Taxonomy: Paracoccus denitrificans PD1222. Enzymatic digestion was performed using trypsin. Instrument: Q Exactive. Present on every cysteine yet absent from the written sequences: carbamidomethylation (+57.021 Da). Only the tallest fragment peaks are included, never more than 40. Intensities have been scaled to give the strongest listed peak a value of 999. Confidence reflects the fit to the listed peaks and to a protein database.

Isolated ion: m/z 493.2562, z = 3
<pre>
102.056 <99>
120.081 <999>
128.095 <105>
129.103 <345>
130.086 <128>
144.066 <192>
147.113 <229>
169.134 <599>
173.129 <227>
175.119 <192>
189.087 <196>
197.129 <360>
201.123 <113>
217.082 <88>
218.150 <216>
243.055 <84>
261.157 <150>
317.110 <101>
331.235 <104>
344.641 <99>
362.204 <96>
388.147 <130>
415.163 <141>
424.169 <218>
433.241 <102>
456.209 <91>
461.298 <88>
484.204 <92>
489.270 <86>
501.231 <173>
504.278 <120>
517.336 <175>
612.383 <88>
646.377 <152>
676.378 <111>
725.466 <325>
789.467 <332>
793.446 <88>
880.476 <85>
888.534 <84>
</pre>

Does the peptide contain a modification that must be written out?
No, there is none to report.

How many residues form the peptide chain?
14 residues long.

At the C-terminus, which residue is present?
Lysine (K)

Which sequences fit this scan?
- LSDNAPSFESVLAK 0.99

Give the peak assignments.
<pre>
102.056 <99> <imm(E)>
120.081 <999> <imm(F)>
128.095 <105> <unassigned>
129.103 <345> <y1-H2O>
130.086 <128> <y1-NH3>
144.066 <192> <unassigned>
147.113 <229> <y1>
169.134 <599> <unassigned>
173.129 <227> <a2>
175.119 <192> <unassigned>
189.087 <196> <unassigned>
197.129 <360> <unassigned>
201.123 <113> <b2>
217.082 <88> <unassigned>
218.150 <216> <y2>
243.055 <84> <unassigned>
261.157 <150> <unassigned>
317.110 <101> <internal SDN>
331.235 <104> <y3>
344.641 <99> <unassigned>
362.204 <96> <unassigned>
388.147 <130> <internal SDNA>
415.163 <141> <unassigned>
424.169 <218> <unassigned>
433.241 <102> <unassigned>
456.209 <91> <unassigned>
461.298 <88> <unassigned>
484.204 <92> <b5-NH3>
489.270 <86> <y9++>
501.231 <173> <b5>
504.278 <120> <unassigned>
517.336 <175> <y5>
612.383 <88> <unassigned>
646.377 <152> <y6>
676.378 <111> <unassigned>
725.466 <325> <unassigned>
789.467 <332> <unassigned>
793.446 <88> <y7>
880.476 <85> <y8>
888.534 <84> <unassigned>
</pre>

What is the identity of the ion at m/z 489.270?
mz=489.270; ion=y9++; description=the last 9 residues (PSFESVLAK), charge 2+

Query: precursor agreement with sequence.
Referenced to the computed m/z of 493.2560, the error is +0.5 ppm.

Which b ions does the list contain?
b2 and b5.

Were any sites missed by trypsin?
No, none.